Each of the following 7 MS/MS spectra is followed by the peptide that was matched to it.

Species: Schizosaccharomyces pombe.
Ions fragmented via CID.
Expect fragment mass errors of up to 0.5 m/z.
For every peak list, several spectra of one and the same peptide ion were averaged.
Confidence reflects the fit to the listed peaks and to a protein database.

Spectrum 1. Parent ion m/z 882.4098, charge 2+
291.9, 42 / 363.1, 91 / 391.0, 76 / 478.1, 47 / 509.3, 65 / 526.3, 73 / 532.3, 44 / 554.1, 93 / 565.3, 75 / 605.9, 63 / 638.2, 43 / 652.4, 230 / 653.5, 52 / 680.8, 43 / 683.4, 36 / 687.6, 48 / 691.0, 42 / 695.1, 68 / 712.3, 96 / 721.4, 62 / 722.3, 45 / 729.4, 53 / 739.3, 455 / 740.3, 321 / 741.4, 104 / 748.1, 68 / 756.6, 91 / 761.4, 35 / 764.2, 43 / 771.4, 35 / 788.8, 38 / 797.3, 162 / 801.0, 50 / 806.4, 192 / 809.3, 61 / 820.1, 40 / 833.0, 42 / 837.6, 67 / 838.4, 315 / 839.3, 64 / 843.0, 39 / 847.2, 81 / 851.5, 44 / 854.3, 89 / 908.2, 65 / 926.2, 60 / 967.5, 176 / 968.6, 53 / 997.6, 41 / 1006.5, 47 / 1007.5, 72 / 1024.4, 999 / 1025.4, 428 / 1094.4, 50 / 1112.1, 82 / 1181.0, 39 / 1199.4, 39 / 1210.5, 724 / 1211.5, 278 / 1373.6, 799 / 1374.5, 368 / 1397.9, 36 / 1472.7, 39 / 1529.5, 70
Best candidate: YAGVYWGEVSSSETTK (confidence 99%)
Modified residues: none | Formula: C79H114N18O28 | Calculated monoisotopic mass: 1762.8050 Da | Protein match: Probable pyruvate decarboxylase Pdc101 (pdc101, Q92345)
Fragment assignments:
363.1: a4
391.0: b4
478.1: y4
526.3: a5
554.1: b5
565.3: y5
605.9: y11 2+
652.4: y6
653.5: y6 isotope
712.3: a6
739.3: y7
756.6: y14-H2O 2+
797.3: b7
801.0: y15 2+
838.4: y8
839.3: y8 isotope
967.5: y9
968.6: y9 isotope
1006.5: y10-H2O
1024.4: y10
1094.4: b10-H2O
1199.4: b11
1210.5: y11
1211.5: y11 isotope
1373.6: y12
1374.5: y12 isotope
1472.7: y13

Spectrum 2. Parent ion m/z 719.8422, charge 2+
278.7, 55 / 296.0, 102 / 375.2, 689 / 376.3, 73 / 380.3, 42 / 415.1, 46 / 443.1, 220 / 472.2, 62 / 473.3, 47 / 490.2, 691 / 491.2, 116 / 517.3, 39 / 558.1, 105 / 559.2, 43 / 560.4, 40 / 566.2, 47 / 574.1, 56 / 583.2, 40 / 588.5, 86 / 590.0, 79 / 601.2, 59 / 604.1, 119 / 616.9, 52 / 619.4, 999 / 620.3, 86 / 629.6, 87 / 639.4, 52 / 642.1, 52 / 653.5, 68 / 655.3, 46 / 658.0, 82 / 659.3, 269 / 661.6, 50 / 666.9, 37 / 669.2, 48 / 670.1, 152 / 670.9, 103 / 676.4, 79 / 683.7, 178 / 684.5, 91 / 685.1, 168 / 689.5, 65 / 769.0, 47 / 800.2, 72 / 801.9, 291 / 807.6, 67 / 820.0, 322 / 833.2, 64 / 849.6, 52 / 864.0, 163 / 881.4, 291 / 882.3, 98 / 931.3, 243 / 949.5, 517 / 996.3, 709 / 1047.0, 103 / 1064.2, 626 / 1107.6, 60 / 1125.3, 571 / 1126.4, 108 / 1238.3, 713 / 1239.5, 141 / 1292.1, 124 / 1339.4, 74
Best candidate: VTLEDYVEDPMK (confidence 99%)
Modified residues: none | Formula: C63H99N13O23S | Calculated monoisotopic mass: 1437.6697 Da | Protein match: Uncharacterized protein C11D3.15 (SPAC11D3.15, Q10094)
Fragment assignments:
296.0: b3-H2O
375.2: y3
376.3: y3 isotope
415.1: a4
443.1: b4
472.2: y4-H2O
490.2: y4
491.2: y4 isotope
558.1: b5
559.2: b5 isotope
601.2: y5-H2O
619.4: y5 or y10 2+
670.1: y11 2+
820.0: b7
881.4: y7
882.3: y7 isotope
931.3: b8-H2O
949.5: b8
996.3: y8
1064.2: b9
1125.3: y9
1126.4: y9 isotope
1238.3: y10
1239.5: y10 isotope
1339.4: y11

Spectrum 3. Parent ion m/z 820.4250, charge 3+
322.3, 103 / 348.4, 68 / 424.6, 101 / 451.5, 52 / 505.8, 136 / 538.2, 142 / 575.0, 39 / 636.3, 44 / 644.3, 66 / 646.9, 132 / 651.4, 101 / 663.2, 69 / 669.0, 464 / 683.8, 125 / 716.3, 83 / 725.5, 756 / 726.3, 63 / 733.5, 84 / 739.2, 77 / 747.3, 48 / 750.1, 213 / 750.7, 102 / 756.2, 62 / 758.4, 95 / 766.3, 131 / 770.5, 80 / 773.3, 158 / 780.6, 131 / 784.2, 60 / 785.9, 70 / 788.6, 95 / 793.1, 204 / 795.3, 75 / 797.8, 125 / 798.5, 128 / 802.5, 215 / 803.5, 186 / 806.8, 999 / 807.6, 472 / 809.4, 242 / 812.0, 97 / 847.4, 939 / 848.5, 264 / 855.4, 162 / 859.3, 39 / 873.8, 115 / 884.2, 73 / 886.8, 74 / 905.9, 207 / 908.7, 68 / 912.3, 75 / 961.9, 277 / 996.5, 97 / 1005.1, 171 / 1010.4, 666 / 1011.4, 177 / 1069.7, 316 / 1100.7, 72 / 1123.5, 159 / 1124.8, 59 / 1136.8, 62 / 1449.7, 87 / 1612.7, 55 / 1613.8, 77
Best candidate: VREEIYQAFEAIYPVLSEFR (confidence 90%)
Modified residues: none | Formula: C115H171N27O33 | Calculated monoisotopic mass: 2458.2533 Da | Protein match: TATA-box-binding protein (tbp1, P17871)
Fragment assignments:
424.6: y7 2+
505.8: y8 2+
538.2: y4
651.4: y5
669.0: b11 2+
716.3: b12-H2O 2+
725.5: b12 2+
773.3: b6-NH3
797.8: b13-H2O 2+
806.8: b13 2+
847.4: y7
848.5: y7 isotope
855.4: b14 2+
961.9: b16 2+
996.5: b17-NH3 2+ or b17-H2O 2+
1005.1: b17 2+
1010.4: y8
1011.4: y8 isotope
1069.7: b18 2+
1123.5: y9
1449.7: b12
1612.7: b13

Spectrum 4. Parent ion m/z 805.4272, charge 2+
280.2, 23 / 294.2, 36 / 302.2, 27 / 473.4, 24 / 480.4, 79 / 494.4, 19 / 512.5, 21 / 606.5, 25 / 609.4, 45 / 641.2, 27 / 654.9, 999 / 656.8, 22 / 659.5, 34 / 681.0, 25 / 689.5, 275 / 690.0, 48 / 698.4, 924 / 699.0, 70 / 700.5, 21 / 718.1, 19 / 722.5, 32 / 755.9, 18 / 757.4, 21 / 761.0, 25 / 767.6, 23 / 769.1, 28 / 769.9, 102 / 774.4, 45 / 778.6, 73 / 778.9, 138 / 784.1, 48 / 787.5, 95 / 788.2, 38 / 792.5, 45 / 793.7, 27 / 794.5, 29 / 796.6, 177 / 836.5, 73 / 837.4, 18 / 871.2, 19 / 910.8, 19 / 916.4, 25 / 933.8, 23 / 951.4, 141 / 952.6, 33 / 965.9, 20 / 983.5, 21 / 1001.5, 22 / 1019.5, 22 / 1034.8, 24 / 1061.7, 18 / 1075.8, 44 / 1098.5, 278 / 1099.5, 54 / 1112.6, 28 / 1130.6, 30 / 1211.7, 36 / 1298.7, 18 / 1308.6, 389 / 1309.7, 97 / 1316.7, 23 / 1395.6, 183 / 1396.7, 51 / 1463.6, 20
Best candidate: TLSPIFDNLESVFK (confidence 99%)
Modified residues: none | Formula: C75H116N16O23 | Calculated monoisotopic mass: 1608.8399 Da | Protein match: Probable fructose-2,6-bisphosphatase C732.02c (SPAC732.02c, Q9URZ7)
Fragment assignments:
294.2: y2
302.2: b3
480.4: y4
606.5: y10 2+
609.4: y5
641.2: b6-H2O
654.9: y11 2+
659.5: b6
689.5: y12-H2O 2+
698.4: y12 2+
722.5: y6
774.4: b7
796.6: precursor-H2O 2+
836.5: y7
837.4: y7 isotope
951.4: y8
952.6: y8 isotope
983.5: b9-H2O
1001.5: b9
1098.5: y9
1099.5: y9 isotope
1112.6: b10-H2O
1130.6: b10
1211.7: y10
1298.7: b12-H2O
1308.6: y11
1309.7: y11 isotope
1316.7: b12
1395.6: y12
1396.7: y12 isotope
1463.6: b13

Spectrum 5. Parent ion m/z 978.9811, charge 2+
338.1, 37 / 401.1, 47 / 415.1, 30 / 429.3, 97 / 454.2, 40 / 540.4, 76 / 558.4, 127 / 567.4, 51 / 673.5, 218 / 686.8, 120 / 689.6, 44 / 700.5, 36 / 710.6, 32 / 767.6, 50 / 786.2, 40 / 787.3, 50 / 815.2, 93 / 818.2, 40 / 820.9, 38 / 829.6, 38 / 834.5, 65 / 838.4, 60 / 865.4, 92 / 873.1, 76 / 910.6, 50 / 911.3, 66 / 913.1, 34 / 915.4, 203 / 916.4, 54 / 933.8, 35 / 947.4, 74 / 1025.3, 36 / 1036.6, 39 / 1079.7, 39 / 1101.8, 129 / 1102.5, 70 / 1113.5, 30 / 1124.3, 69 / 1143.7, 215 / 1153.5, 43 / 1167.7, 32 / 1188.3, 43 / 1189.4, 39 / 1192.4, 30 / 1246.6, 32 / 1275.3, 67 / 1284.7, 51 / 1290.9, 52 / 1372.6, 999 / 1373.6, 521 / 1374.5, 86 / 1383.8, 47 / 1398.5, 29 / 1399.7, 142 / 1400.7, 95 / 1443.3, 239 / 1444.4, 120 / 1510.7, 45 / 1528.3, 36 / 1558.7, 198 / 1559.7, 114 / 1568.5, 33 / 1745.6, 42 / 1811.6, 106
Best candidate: VLSVDAPSSWEIDEGPQK (confidence 99%)
Modified residues: none | Formula: C86H133N21O31 | Calculated monoisotopic mass: 1955.9476 Da | Protein match: NAD(P)H-hydrate epimerase (mug182, O13725)
Fragment assignments:
429.3: y4
540.4: y5-H2O
558.4: y5
567.4: b6-H2O
673.5: y6
686.8: y12 2+
829.6: y15 2+
838.4: b9-H2O
873.1: y16 2+
915.4: y8
916.4: y8 isotope
1101.8: y9
1143.7: a11
1153.5: b11-H2O
1284.7: b12
1372.6: y12
1373.6: y12 isotope
1399.7: b13
1400.7: b13 isotope
1510.7: b14-H2O
1558.7: y14
1559.7: y14 isotope

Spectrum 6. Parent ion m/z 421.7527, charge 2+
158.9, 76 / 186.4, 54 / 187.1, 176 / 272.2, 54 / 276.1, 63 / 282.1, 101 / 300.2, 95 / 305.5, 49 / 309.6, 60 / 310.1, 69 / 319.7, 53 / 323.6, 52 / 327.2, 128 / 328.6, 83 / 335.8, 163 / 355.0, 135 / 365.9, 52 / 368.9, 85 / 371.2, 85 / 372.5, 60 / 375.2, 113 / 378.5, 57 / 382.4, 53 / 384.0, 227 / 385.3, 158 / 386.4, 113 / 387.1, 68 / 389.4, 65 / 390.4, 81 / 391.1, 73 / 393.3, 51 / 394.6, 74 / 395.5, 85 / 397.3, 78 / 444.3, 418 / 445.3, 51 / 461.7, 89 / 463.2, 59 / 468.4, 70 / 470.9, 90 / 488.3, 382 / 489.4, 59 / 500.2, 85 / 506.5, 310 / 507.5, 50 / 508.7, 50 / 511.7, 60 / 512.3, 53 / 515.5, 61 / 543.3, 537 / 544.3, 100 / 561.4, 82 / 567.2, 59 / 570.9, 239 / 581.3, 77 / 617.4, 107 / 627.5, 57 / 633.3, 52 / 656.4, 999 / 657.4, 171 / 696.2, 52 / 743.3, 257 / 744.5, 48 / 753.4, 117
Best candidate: VSIVPAEK (confidence 99%)
Modified residues: none | Formula: C38H67N9O12 | Calculated monoisotopic mass: 841.4909 Da | Protein match: Ubiquitin carboxyl-terminal hydrolase 6 (ubp6, Q92353)
Fragment assignments:
187.1: b2
276.1: y2
282.1: b3-H2O
300.2: b3
444.3: y4
445.3: y4 isotope
543.3: y5
544.3: y5 isotope
656.4: y6
657.4: y6 isotope
743.3: y7

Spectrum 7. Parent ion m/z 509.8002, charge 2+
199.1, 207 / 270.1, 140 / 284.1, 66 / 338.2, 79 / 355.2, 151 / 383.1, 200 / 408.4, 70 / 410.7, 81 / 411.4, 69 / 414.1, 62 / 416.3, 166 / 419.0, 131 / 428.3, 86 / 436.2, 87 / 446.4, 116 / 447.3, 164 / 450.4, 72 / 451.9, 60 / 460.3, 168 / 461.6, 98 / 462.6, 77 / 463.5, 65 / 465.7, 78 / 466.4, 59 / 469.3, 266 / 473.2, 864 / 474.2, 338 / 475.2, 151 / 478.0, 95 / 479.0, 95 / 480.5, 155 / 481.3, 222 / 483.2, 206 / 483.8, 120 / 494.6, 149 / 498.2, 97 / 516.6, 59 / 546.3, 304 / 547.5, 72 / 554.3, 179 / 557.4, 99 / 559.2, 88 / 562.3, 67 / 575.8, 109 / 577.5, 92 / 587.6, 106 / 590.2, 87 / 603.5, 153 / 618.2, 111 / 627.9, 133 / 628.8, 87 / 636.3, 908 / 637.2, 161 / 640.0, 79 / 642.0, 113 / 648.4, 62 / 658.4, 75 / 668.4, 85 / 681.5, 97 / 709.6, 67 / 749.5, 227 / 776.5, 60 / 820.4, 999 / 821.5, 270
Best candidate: VVALYGPATK (confidence 99%)
Modified residues: none | Formula: C48H79N11O13 | Calculated monoisotopic mass: 1017.5859 Da | Protein match: Probable prephenate dehydrogenase [NADP(+)] (tyr1, O60078)
Fragment assignments:
199.1: b2
270.1: b3
355.2: a4
383.1: b4
410.7: y8 2+
416.3: y4
460.3: y9 2+
473.2: y5
474.2: y5 isotope
546.3: b5
636.3: y6
637.2: y6 isotope
749.5: y7
820.4: y8
821.5: y8 isotope